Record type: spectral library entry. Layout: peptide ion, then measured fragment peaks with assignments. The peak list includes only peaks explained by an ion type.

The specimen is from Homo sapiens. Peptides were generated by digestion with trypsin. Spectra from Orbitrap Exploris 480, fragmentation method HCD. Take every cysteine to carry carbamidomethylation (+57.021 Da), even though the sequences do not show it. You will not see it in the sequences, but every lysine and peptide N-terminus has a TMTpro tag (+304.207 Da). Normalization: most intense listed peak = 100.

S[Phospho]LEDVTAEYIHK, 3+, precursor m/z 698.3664
#1 588.379 , 100 "y(2)"
#2 451.320 , 85 "y(1)"
#3 110.071 , 53 "immonium H"
#4 294.693 , 51 "y(2)(2+)"
#5 731.389 , 49 "b(4)-98"
#6 136.076 , 47 "immonium Y"
#7 829.367 , 30 "b(4)"
#8 1131.586 , 24 "b(8)-98"
#9 701.463 , 22 "y(3)"
#10 305.215 , 21 "intact tag"
#11 830.459 , 19 "b(5)-98"
#12 487.320 , 15 "b(2)-98"
#13 616.362 , 14 "b(3)-98"
#14 714.337 , 13 "b(3)"
#15 928.431 , 12 "b(5)"
#16 864.527 , 12 "y(4)"
#17 931.507 , 11 "b(6)-98"
#18 1002.543 , 10 "b(7)-98"
#19 1294.648 , 9 "b(9)-98"
#20 1011.469 , 9 "b(6)-18"
#21 173.092 , 8 "int(TA)"
#22 201.087 , 7 "int(AE)"
#23 1229.564 , 7 "b(8)"
#24 993.570 , 6 "y(5)"
#25 302.135 , 6 "int(TAE)"
#26 570.369 , 6 "y(2)-18"
#27 1064.609 , 6 "y(6)"
#28 1165.654 , 5 "y(7)"
#29 351.236 , 5 "y(3)(2+)"
#30 145.097 , 4 "int(TA-28)"
#31 183.113 , 4 "int(VT-18)"
#32 155.082 , 4 "int(TA-18)"
#33 201.123 , 4 "int(VT)"
Est. probability: 99%